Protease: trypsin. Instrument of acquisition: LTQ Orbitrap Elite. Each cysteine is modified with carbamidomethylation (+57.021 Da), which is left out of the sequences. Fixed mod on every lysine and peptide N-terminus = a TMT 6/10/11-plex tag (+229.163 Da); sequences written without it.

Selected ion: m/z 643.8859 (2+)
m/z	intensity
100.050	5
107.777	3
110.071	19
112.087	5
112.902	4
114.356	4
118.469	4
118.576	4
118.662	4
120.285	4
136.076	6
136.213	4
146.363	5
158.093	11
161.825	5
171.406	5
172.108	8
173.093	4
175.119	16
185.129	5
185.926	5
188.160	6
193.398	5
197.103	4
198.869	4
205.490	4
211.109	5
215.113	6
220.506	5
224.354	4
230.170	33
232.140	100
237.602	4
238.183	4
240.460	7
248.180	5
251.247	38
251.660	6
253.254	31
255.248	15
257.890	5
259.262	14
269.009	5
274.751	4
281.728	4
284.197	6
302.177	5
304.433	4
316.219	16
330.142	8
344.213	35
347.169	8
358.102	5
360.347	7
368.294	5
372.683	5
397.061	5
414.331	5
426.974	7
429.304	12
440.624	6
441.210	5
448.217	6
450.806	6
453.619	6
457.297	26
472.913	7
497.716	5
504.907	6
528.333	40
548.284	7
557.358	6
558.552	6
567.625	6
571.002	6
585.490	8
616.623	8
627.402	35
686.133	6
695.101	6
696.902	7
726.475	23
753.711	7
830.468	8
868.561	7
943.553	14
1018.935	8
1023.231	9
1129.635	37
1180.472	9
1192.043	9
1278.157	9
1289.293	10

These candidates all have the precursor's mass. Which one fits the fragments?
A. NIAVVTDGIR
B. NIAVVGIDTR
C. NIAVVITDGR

NIAVVITDGR, option C.

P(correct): 99%
Marked peaks:
mz,ion
112.087,immonium R-NH3
158.093,y1-NH3
175.119,y1
215.113,y2-NH3
230.170,cleaved tag
232.140,y2
284.197,int IAV
316.219,a1
330.142,y3-NH3
344.213,b1
347.169,y3
429.304,a2
448.217,y4
457.297,b2
528.333,b3
627.402,b4
726.475,b5
830.468,y8
943.553,y9